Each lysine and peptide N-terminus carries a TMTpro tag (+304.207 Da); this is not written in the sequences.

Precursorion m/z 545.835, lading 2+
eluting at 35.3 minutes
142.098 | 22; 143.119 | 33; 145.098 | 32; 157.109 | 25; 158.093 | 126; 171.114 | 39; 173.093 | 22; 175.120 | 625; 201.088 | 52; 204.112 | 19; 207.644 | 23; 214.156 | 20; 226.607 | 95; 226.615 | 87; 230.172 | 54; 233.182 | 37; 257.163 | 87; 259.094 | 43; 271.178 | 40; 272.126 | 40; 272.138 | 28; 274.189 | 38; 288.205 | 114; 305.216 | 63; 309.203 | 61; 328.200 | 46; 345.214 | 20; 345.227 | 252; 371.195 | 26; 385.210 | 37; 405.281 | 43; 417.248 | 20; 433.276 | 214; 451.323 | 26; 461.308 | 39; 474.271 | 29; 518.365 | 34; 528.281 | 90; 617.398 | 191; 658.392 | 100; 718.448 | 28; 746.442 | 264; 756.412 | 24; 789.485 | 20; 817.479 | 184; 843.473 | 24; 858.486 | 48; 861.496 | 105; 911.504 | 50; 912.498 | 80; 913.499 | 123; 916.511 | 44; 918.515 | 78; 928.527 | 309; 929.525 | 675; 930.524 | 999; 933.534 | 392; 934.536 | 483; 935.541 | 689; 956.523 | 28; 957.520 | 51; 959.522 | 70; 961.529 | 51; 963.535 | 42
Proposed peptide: QIAEAVR, 65%; QLAEAVR, 35%
Measured neutral mass: 1089.655 Da
Annotated peaks (first sequence): {"y1-H2O": 157.109, "y1-NH3": 158.093, "y1": 175.120, "y2-NH3": 257.163, "AEA internal": 272.126, "y2": 274.189, "intact tag": 305.216, "y3-NH3": 328.200, "y3": 345.227, "AEAV internal": 371.195, "IAEA internal": 385.210, "a1": 405.281, "b1": 433.276, "y4": 474.271, "a2": 518.365, "y5-NH3": 528.281, "b3": 617.398, "y6": 658.392, "a4": 718.448, "b4": 746.442, "a5": 789.485, "b5": 817.479}

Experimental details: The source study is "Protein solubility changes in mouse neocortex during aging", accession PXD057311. Species of origin: Mus musculus. Recorded for this sample: run type: fraction series; material: neocortex; fraction: basic pH fraction 54. Cleavage enzyme: trypsin. The fragmentation method was HCD, and the measurements were made on Orbitrap Exploris 480.